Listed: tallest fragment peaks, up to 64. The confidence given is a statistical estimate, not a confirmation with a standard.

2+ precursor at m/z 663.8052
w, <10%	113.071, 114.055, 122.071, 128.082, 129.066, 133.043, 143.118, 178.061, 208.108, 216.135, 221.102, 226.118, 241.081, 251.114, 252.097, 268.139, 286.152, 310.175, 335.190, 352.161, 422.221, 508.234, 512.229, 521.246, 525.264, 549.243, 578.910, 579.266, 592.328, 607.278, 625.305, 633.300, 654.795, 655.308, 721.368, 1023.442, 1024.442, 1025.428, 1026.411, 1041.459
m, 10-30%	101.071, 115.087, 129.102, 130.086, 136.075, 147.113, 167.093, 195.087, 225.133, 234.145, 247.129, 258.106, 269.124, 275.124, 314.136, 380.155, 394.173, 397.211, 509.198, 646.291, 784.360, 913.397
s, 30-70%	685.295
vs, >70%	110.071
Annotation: 147.113 y1; 310.175 y2; 397.211 y3; 525.264 y4; 685.295 y5; 784.360 y6; 913.397 y7; 1041.459 y8; 521.246 y8 2+; 286.152 b2; 129.102 y1-H2O; 130.086 y1-NH3; 508.234 y4-NH3; 1023.442 y8-H2O; 1024.442 y8-NH3; 512.229 y8-H2O 2+; 268.139 b2-H2O; 269.124 b2-NH3; 625.305 b5-NH3; 654.795 p-H2O 2+; 655.308 p-NH3 2+; 101.071 Q immonium; 133.043 C(cam) immonium; 136.075 Y immonium
Putative peptide: Q[Deamidated]RQEVC[Carbamidomethyl]QSYK (90%); alternatively QR[Deamidated]QEVC[Carbamidomethyl]QSYK (5%)
Formula: C54H87N17O20S; Calculated monoisotopic mass: 1325.6034 Da; Mass error: -5.7 ppm; Intensity explained: 39%; Bond coverage: 8 of 9; Source protein: Annexin A6 (ANXA6, P08133); Position in protein: 54-63; Neutral mass: 1325.596 Da

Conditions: The sample comes from Homo sapiens. Recorded for this sample: material: recombinant latency-associated peptide of TGF-beta1; treatment: PAD2 citrullination. Enzyme used for proteolysis: trypsin. The spectra were recorded with HCD fragmentation.